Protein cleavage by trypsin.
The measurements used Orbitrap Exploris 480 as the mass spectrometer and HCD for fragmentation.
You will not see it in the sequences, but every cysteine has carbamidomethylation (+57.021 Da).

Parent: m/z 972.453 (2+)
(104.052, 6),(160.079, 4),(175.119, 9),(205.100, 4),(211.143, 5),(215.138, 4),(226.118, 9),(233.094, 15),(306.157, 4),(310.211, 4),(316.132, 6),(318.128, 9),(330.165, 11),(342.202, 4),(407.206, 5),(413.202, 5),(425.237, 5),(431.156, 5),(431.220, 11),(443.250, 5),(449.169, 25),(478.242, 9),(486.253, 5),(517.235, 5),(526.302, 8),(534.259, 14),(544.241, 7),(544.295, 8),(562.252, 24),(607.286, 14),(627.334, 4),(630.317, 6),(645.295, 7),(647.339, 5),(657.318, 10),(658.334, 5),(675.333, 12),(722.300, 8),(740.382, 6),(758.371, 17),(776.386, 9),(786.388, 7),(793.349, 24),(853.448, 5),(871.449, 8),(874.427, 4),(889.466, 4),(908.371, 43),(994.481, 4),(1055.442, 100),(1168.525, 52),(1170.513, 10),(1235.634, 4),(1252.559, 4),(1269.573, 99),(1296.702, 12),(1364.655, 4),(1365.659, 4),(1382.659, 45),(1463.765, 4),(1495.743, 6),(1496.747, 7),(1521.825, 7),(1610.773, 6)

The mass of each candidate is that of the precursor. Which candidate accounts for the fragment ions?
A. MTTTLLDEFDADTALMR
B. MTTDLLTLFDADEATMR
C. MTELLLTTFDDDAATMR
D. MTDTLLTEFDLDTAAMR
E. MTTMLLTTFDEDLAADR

B, peptide MTTDLLTLFDADEATMR. Matches (b and y ions) = 6 for A, 19 for B, 5 for C, 11 for D and 4 for E.

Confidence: very high, 99%
Peak identities:
104.052: Imm-M
175.119: y1+
205.100: a2+
215.138: int LT
233.094: b2+
306.157: y2+
316.132: b3-H2O+
318.128: int TTD
330.165: int TDL
342.202: int DLL
407.206: y3+
431.156: b4-H2O+
443.250: int TDLL
449.169: b4+
478.242: y4+
534.259: a5+
544.241: b5-H2O+
562.252: b5+
607.286: y5+
647.339: a6+
657.318: b6-H2O+
675.333: b6+
758.371: b7-H2O+
776.386: b7+
793.349: y7+
871.449: b8-H2O+
889.466: b8+
908.371: y8+
1055.442: y9+
1168.525: y10+
1252.559: y11-NH3+
1269.573: y11+
1364.655: y12-H2O+
1365.659: y12-H2O+ M+1
1382.659: y12+
1495.743: y13+
1496.747: y13+ M+1
1610.773: y14+